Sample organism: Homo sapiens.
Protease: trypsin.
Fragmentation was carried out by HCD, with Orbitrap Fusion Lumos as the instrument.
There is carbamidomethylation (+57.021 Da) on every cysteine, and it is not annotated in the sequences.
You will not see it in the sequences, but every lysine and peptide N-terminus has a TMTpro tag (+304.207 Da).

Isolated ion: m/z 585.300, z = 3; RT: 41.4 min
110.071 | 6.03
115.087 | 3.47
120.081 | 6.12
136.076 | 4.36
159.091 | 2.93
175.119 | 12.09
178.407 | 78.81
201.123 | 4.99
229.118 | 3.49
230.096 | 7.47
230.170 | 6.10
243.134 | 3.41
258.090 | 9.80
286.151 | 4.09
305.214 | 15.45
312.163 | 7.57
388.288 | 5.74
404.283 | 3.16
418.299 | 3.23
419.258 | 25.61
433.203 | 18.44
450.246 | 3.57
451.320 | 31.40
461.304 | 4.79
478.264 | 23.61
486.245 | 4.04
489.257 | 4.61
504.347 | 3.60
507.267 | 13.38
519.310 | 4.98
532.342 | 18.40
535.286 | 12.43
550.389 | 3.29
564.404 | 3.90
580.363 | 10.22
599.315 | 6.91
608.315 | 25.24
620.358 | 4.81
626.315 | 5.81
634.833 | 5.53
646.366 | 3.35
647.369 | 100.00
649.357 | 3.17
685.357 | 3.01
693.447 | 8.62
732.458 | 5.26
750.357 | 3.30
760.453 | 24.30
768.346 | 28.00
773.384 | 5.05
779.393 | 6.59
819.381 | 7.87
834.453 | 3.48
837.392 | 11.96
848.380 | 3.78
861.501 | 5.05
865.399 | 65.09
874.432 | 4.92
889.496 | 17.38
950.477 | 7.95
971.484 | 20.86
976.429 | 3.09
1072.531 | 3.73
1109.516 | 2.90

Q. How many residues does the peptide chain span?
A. The peptide has 12 residues.

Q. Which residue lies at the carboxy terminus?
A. Arginine, R.

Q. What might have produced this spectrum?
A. NLDLEPCTGFQR
Match confidence: 99%

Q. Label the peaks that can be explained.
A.
y(1): 175.119
y(3): 450.246
y(4): 507.267
y(5): 608.315
y(6): 768.346
y(7): 865.399
y(7)^2: 433.203
b(1): 419.258
b(2): 532.342
b(3): 647.369
b(4): 760.453
b(5): 889.496
y(2)-17: 286.151
y(4)-18: 489.257
y(7)-17: 848.380
y(8)-18: 976.429
a(2): 504.347
a(4): 732.458
a(5): 861.501
internal LD-28: 201.123
internal LD: 229.118
internal PC-28: 230.096
internal LE: 243.134
internal PC: 258.090
immonium F: 120.081
cleaved tag: 305.214

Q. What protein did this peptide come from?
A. Poly(A)-specific ribonuclease PARN (PARN, O95453), residues 199 to 210.